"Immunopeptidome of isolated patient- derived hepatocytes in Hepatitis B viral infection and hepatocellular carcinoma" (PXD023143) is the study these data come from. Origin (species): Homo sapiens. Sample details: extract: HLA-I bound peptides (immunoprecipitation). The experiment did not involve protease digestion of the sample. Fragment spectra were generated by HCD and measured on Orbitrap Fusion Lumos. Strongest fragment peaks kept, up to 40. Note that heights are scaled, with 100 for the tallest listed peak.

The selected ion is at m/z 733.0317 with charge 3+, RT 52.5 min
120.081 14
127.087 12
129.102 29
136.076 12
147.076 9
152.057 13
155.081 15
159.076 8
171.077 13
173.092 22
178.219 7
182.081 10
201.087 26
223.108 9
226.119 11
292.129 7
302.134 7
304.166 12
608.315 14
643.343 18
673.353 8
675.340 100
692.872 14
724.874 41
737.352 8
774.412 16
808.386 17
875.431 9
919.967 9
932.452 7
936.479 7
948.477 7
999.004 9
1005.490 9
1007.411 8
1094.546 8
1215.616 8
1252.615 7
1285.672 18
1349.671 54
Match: AETGSGFVVPSASAKAGVEAM[+15.9949]SK
Estimated probability: 0.99
PTMs: oxidation on M21
Mass error: +0.0 ppm
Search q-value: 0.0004
Protein: 2,4-dienoyl-CoA reductase [(3E)-enoyl-CoA-producing], mitochondrial (DECR1, Q16698)
Protein's organism: Homo sapiens
Marked peaks:
m/z 737.352: y7
m/z 808.386: y8
m/z 936.479: y9
m/z 1094.546: y11
m/z 1252.615: y13
m/z 1349.671: y14
m/z 675.340: y14^2
m/z 724.874: y15^2
m/z 774.412: y16^2
m/z 919.967: y19^2
m/z 948.477: y20^2
m/z 999.004: y21^2
m/z 201.087: b2
m/z 302.134: b3
m/z 129.102: y1-H2O
m/z 673.353: y7-CH4SO
m/z 1285.672: y14-CH4SO
m/z 643.343: y14-CH4SO^2
m/z 692.872: y15-CH4SO^2
m/z 173.092: a2
m/z 159.076: int TG
m/z 292.129: int SGF
m/z 304.166: int GFV
m/z 120.081: F immonium